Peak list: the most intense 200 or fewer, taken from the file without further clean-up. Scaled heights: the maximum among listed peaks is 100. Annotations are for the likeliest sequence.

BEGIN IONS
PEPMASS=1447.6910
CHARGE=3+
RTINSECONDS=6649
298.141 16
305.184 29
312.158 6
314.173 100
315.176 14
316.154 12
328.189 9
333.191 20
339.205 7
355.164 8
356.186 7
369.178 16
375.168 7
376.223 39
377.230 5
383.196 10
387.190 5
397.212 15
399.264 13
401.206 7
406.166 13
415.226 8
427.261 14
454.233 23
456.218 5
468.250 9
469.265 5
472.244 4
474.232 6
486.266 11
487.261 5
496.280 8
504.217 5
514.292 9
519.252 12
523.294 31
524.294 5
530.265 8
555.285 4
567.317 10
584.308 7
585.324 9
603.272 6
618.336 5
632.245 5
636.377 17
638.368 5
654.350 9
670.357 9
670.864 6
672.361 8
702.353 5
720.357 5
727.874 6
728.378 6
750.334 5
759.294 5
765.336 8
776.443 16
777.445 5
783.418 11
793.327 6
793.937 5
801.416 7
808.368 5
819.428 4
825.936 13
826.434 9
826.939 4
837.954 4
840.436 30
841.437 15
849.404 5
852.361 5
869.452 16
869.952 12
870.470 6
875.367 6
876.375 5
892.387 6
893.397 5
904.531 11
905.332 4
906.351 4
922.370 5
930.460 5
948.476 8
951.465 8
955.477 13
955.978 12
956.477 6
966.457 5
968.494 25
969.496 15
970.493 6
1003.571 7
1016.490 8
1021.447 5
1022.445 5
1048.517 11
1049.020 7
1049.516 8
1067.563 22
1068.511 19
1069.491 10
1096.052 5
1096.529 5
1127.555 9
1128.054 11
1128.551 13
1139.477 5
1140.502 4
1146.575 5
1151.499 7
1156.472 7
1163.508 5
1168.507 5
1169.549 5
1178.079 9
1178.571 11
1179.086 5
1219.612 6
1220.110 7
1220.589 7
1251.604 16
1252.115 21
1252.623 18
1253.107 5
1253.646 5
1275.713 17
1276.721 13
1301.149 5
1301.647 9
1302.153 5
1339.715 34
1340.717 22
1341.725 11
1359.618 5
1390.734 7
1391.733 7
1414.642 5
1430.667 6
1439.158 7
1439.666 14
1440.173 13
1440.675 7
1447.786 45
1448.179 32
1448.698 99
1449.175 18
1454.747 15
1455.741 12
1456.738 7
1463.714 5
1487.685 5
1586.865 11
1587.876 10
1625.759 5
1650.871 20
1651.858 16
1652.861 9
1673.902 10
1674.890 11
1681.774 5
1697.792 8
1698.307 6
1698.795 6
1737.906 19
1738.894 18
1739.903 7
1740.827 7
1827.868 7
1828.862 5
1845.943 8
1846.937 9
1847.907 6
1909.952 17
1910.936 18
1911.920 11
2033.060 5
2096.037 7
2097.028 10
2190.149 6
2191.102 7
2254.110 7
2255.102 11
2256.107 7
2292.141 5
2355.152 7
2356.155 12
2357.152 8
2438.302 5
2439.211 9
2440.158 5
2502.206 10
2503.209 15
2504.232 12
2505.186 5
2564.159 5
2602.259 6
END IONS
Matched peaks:
314.173 b3
376.223 y4
1339.715 y12
523.294 y5
840.436 y8
305.184 y3
968.494 y9
1067.563 y10
1340.717 y12 M+1
1252.115 y23++ M+1
1650.871 y15
1737.906 y16
1252.623 y23++ M+2
1275.713 y12-CH4SO
1909.952 y18
636.377 y6
298.141 internal-DLS-H2O
1251.604 y23++
869.452 y16++
969.496 y9 M+1
2503.209 y23 M+1
841.437 y8 M+1
1454.747 y13
315.176 b3 M+1
427.261 b4
825.936 y15++
1276.721 y12-CH4SO M+1
399.264 a4
1128.551 y21++ M+2
955.477 y18++
316.154 internal-DLS
2356.155 y22 M+1
2504.232 y23 M+2
955.978 y18++ M+1
869.952 y16++ M+1
1455.741 y13 M+1
1128.054 y21++ M+1
1178.571 y22++ M+1
2255.102 y21 M+1
1586.865 y15-CH4SO
1048.517 y19++
1341.725 y12 M+2
783.418 y7
2502.206 y23
1587.876 y15-CH4SO M+1
2097.028 y19 M+1
567.317 b6-H2O
1673.902 y16-CH4SO
514.292 b5
826.434 y15++ M+1
1178.079 y22++
1127.555 y21++
670.357 y12++
1846.937 y18-CH4SO M+1
1301.647 y24++ M+1
585.324 b6
654.350 b7-H2O
328.189 internal-VDL
496.280 b5-H2O
948.476 b9
951.465 y9-NH3
1845.943 y18-CH4SO
2357.152 y22 M+2
672.361 b7
1049.516 y19++ M+2
1220.589 b12
584.308 internal-PVDSK[Carbamidomethyl]
1220.110 y23-CH4SO++ M+1
2096.037 y19
1049.020 y19++ M+1
2254.110 y21
2256.107 y21 M+2
2355.152 y22
801.416 b8-H2O
1003.571 y10-CH4SO
1456.738 y13 M+2
670.864 y12++ M+1
956.477 y18++ M+2
727.874 y13++
970.493 y9 M+2
728.378 y13++ M+1
312.158 internal-PVD
1219.612 y23-CH4SO++
1302.153 y24++ M+2
793.937 y15-CH4SO++
524.294 y5 M+1
387.190 internal-DLSA
377.230 y4 M+1
1301.149 y24++
618.336 y11-NH3++
930.460 b9-H2O
826.939 y15++ M+2
819.428 b8
Candidate peptides:
* VVDLSASFEGSQDQNYVFTGTWGDSPVDSK[Carbamidomethyl]VQGM[Oxidation]LFAGTK: likely, 75%
* another sequence or form: unlikely, 25%
Measured neutral mass: 4340.051 Da

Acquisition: organism=Bombyx mori. Developmental time course of the silkworm Bombyx mori covering egg, larval, pupal and adult stages, profiled by paired proteomics and 3' RNA-seq from the same whole-animal samples. Five pooled replicates per timepoint were measured by label-free single-shot proteomics to characterise stage-specific protein dynamics and compare them with transcripts and with Drosophila melanogaster. Conditions of this sample: material: whole animal; time: egg, freshly laid (white); stage: egg. Protease for the digest: trypsin. Mass spectrometer: Orbitrap Exploris 480. Fragmentation method: HCD.